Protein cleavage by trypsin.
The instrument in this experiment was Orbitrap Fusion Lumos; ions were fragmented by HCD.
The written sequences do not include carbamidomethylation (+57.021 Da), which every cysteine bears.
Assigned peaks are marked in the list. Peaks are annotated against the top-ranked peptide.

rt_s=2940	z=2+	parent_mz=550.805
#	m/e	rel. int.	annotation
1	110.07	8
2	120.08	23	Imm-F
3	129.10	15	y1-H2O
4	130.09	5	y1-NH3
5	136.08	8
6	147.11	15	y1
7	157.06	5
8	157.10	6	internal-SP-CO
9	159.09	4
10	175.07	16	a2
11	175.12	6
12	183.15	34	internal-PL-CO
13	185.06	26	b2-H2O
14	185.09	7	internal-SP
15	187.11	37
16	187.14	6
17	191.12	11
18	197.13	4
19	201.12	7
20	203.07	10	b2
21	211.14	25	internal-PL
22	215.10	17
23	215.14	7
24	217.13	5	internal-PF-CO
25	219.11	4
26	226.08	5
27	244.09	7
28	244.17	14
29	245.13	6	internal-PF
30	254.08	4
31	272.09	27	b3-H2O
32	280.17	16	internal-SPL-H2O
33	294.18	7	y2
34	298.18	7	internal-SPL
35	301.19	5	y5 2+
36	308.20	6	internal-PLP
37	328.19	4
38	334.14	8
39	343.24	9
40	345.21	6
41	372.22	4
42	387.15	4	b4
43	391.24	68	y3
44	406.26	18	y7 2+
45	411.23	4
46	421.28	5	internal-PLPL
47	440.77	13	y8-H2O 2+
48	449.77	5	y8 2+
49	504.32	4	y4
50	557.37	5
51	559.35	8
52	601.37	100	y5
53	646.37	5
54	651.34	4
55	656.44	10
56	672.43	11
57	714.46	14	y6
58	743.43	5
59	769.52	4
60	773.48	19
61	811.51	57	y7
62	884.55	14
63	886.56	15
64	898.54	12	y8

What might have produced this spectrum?
DSSPLPLPFK, 0.99
Likely interfering peptide: DVLTITLTPK (2+, m/z 550.83): b2 215.10, y2 244.17, b3 328.19, y3 345.21, y5 559.35, y6 672.43, y7 773.48, y8 886.56